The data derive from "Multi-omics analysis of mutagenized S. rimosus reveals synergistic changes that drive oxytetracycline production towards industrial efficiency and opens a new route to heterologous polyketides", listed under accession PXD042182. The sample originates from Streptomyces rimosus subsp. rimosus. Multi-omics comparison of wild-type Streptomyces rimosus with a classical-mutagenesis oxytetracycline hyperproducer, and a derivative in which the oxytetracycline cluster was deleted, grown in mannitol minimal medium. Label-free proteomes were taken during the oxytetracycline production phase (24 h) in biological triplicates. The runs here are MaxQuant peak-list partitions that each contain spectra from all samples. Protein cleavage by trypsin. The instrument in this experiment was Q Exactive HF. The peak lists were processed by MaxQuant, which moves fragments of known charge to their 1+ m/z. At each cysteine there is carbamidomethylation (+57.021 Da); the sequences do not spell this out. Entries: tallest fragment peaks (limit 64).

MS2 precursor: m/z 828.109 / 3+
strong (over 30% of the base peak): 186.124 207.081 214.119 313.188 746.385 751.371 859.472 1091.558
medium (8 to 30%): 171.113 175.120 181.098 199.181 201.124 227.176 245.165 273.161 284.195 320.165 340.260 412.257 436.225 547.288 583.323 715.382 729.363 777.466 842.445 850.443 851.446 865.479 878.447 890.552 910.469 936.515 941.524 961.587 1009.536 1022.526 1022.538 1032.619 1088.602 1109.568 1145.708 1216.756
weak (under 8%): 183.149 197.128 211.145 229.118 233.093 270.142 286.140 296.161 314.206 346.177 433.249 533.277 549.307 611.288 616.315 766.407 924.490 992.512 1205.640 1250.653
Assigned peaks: y7 at 766.407, y8 +V at 865.479, y8²⁺ at 433.249, y9 +A at 936.515, y11 +WQ at 1250.653, b2 +[+26.0157]-FV at 273.161, b3 +Y at 436.225, b4 +L at 549.307, b6 +SD at 751.371, b7 +V at 850.443, a2 at 245.165, b7 isotope at 851.446
Putative peptide: [+26.0157]-FVYLSDVLPTAWQAVQYAGVTK [40%]
Neutral mass: 2481.305 Da